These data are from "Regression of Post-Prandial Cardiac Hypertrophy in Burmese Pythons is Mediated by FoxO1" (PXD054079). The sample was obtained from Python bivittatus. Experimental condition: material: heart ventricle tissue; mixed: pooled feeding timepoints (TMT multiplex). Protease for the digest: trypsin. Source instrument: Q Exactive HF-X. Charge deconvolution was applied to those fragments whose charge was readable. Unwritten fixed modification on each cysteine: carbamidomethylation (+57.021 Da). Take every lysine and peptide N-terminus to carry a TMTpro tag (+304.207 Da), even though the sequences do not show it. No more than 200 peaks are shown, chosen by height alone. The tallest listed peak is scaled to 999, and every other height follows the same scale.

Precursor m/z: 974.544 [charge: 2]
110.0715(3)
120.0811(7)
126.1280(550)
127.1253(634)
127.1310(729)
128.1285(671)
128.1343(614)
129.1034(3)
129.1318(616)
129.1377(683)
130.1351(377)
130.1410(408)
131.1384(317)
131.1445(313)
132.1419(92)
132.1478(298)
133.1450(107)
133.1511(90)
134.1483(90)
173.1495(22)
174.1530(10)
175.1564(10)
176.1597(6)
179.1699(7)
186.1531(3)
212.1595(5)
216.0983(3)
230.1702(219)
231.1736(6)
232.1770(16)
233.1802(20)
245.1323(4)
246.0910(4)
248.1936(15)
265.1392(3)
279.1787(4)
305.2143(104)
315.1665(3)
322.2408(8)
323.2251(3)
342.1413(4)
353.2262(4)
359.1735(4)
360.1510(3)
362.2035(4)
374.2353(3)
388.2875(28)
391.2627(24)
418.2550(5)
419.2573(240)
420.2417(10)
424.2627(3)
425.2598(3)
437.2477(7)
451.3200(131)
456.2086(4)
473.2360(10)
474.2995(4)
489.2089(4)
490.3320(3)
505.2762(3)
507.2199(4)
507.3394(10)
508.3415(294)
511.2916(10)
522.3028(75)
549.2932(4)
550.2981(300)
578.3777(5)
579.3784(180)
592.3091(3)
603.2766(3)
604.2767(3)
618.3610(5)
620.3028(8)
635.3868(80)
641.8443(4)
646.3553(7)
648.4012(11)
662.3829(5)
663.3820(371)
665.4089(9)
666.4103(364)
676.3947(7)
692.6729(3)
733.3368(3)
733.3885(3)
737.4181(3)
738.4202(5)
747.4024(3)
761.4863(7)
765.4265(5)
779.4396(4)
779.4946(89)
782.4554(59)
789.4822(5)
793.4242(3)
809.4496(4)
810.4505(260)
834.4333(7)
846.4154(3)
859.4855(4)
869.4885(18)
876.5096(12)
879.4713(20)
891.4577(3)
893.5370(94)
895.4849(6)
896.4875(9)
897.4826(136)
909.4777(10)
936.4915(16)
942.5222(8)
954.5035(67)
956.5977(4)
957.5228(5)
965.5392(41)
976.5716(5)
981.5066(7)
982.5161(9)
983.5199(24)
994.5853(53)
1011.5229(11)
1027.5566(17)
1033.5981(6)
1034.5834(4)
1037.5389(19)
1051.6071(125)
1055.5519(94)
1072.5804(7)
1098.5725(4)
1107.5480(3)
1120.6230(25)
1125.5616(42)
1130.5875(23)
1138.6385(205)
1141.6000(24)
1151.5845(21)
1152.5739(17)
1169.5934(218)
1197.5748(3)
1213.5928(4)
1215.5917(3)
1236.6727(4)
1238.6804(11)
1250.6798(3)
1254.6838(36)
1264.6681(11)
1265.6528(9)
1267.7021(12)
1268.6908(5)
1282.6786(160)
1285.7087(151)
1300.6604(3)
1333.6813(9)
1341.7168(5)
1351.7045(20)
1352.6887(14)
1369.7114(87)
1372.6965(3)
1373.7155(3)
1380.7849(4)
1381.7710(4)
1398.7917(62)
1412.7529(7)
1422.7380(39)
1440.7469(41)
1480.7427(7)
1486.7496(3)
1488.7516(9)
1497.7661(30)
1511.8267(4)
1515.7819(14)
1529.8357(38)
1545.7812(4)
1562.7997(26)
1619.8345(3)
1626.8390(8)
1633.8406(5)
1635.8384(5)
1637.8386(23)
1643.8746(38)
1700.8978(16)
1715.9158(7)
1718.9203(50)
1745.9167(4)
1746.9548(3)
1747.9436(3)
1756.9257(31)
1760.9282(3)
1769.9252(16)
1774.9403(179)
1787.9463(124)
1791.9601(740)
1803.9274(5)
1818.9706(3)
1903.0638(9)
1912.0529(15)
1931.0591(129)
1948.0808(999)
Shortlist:
1) NMLFSGTNISAGK: secure, 99%
PTMs: only the fixed ones
Elemental formula: C73[13C]14H144N18[15N]4O25S
Calculated mass: 1947.0745 Da
Explained intensity: 84%
Species: Python bivittatus
Measured neutral mass: 1947.073 Da
Stretches of unproven order: none
Fragment matches: immonium F = 120.0811, reporter ion = 126.1280, reporter ion = 127.1253, reporter ion = 127.1310, reporter ion = 128.1285, reporter ion = 128.1343, reporter ion = 129.1318, reporter ion = 129.1377, reporter ion = 130.1351, reporter ion = 130.1410, reporter ion = 131.1384, reporter ion = 131.1445, reporter ion = 132.1419, reporter ion = 132.1478, reporter ion = 133.1450, reporter ion = 133.1511, reporter ion = 134.1483, internal-TN = 216.0983, internal-ML = 245.1323, cleaved tag = 305.2143, internal-NIS = 315.1665, internal-SGTN = 360.1510, a1 = 391.2627, b1 = 419.2573, y1 = 451.3200, y2-H2O = 490.3320, y2 = 508.3415, a2 = 522.3028, b2 = 550.2981, y3 = 579.3784, a3 = 635.3868, b3-NH3 = 646.3553, y4-H2O = 648.4012, b3 = 663.3820, y4 = 666.4103, y5-H2O = 761.4863, y12^2+ = 765.4265, y5 = 779.4946, a4 = 782.4554, b4-NH3 = 793.4242, b4 = 810.4505, a5 = 869.4885, y6-NH3 = 876.5096, b5-H2O = 879.4713, y6 = 893.5370, b5 = 897.4826, b6-H2O = 936.4915, b6 = 954.5035, precursor-H2O^2+ = 965.5392, y7-H2O = 976.5716, y7 = 994.5853, a7 = 1027.5566, y8-H2O = 1033.5981, y8-NH3 = 1034.5834, b7-H2O = 1037.5389, y8 = 1051.6071, b7 = 1055.5519, y9-H2O = 1120.6230, y9 = 1138.6385, a8 = 1141.6000, b8-H2O = 1151.5845, b8-NH3 = 1152.5739, b8 = 1169.5934, a9 = 1254.6838, b9-H2O = 1264.6681, b9-NH3 = 1265.6528, y10-H2O = 1267.7021, b9 = 1282.6786, y10 = 1285.7087, a10 = 1341.7168, b10-H2O = 1351.7045, b10-NH3 = 1352.6887, b10 = 1369.7114, y11-H2O = 1380.7849, y11-NH3 = 1381.7710, y11 = 1398.7917, a11 = 1412.7529, b11-H2O = 1422.7380, b11 = 1440.7469, b12-NH3 = 1480.7427, b12 = 1497.7661, y12-H2O = 1511.8267, y12 = 1529.8357, precursor = 1948.0808